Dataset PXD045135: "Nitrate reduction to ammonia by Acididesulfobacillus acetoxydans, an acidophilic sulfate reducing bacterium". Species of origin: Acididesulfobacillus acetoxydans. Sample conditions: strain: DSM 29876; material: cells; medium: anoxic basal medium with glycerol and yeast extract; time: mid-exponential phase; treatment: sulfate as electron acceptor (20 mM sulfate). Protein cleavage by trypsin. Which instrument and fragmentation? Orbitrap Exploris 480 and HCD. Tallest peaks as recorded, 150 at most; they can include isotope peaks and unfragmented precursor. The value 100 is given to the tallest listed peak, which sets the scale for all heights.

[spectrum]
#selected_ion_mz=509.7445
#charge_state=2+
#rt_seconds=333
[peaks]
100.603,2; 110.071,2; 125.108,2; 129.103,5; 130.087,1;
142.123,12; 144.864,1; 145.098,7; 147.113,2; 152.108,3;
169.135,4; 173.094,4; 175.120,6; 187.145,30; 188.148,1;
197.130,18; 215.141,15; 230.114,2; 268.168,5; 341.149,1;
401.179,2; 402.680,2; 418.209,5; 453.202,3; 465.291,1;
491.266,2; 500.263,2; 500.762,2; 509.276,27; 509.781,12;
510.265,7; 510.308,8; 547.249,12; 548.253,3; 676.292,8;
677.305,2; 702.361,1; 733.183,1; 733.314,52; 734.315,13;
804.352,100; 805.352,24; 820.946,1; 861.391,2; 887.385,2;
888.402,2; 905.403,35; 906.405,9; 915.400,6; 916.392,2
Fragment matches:
145.10	int. TA-CO
173.09	int. TA
175.12	y1
187.15	a2
188.15	a2 isotope
197.13	b2-H2O
215.14	b2
230.11	int. TAG
268.17	b3-H2O
401.18	y3-NH3
402.68	y7^2+
418.21	y3
453.20	y8^2+
547.25	y4
548.25	y4 isotope
676.29	y5
733.31	y6
734.32	y6 isotope
804.35	y7
805.35	y7 isotope
887.39	y8-H2O
905.40	y8
906.41	y8 isotope
Plausible peptides:
1) LTAGEENER (99%)
PTMs: none
Formula: C40H67N13O18
Theoretical neutral mass: 1017.4727 Da
Explained intensity: 76%
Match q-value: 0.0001
Neutral mass: 1017.474 Da